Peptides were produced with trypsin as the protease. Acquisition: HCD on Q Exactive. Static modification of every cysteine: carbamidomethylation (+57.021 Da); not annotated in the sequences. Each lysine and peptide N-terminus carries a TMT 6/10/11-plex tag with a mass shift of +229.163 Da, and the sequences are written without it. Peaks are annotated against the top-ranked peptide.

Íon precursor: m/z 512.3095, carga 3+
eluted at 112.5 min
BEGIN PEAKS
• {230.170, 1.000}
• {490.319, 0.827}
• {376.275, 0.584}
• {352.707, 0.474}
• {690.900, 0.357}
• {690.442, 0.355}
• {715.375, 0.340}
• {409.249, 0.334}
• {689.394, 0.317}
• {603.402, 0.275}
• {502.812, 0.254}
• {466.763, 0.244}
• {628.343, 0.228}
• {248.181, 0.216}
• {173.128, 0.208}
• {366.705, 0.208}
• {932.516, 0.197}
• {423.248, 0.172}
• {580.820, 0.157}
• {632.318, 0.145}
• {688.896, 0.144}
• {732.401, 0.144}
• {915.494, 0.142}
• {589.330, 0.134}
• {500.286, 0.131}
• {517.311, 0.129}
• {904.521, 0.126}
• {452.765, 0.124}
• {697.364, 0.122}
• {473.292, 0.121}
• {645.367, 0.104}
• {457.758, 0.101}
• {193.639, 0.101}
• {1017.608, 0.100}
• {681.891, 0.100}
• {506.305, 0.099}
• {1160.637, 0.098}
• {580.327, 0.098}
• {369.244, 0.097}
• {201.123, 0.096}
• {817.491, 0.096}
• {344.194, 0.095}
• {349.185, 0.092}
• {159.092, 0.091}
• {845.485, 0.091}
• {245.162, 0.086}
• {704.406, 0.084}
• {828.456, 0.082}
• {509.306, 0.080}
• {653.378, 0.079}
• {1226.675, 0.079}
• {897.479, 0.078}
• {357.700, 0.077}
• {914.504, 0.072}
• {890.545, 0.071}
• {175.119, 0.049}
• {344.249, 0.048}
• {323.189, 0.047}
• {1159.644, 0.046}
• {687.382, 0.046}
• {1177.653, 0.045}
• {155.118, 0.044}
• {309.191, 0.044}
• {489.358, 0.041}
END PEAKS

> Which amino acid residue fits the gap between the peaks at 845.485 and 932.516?
Difference 87.031, in line with serine (S) (residue mass 87.032).

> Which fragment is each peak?
376.275 (y1 +K); 490.319 (y2 +N); 603.402 (y3 +L); 890.545 (y6 +SLS); 193.639 (b1^2 +R); 517.311 (b2 +M); 645.367 (b3 +Q); 323.189 (b3^2); 732.401 (b4 +S); 366.705 (b4^2); 845.485 (b5 +L); 423.248 (b5^2); 932.516 (b6 +S); 466.763 (b6^2); 1159.644 (b8 +LN); 580.327 (b8^2); 473.292 (y2-NH3); 500.286 (b2-NH3); 628.343 (b3-NH3); 715.375 (b4-NH3); 357.700 (b4-H2O^2); 828.456 (b5-NH3); 914.504 (b6-H2O); 915.494 (b6-NH3); 457.758 (b6-H2O^2); 704.406 (a4); 817.491 (a5); 904.521 (a6); 506.305 (prec-H2O^3); 173.128 (internal-SL-CO); 201.123 (internal-SL); 230.170 (tag ion)

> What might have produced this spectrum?
RMQSLSLNK (99%)

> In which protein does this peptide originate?
28 kDa heat- and acid-stable phosphoprotein (PDAP1, Q13442), residues 173 to 181.

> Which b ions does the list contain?
b1, b2, b3, b4, b5, b6 and b8.

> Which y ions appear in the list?
y1, y2, y3 and y6.

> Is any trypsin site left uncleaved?
1 (after R1).